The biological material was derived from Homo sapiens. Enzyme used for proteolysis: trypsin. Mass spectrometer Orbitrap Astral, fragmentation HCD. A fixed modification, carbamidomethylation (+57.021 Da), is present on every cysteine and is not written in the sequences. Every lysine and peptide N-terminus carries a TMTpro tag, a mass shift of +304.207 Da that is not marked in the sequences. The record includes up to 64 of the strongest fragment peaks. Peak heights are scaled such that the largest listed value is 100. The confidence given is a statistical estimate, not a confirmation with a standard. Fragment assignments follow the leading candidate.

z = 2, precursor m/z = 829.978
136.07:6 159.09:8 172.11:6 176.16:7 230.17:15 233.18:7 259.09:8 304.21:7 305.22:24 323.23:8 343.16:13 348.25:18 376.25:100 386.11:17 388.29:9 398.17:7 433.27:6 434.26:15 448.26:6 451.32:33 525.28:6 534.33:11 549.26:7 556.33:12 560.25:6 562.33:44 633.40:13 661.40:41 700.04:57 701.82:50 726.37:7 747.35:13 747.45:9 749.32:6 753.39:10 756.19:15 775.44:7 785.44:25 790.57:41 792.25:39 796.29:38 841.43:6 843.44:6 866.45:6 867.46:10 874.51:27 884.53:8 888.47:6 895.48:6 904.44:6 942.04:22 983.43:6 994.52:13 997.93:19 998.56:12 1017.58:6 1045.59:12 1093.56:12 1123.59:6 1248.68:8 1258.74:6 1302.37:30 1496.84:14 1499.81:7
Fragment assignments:
- y1, 451.32
- y4, 785.44
- y7, 998.56
- b1, 376.25
- b2, 562.33
- b3, 661.40
- b5, 775.44
- b6, 874.51
- b8, 1045.59
- a1, 348.25
- a2, 534.33
- a3, 633.40
- a5, 747.45
- Y immonium, 136.07
- W immonium, 159.09
- intact tag, 305.22
Candidate sequences:
- AWVGGVGNYK 0.99
Modified residues: only the fixed ones | Calculated monoisotopic mass: 1657.9437 Da | Matched intensity: 38% | Cleavages seen: 7 of 9 | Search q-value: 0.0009 | Protein's organism: Homo sapiens | Residues the ladder does not order: G7-N8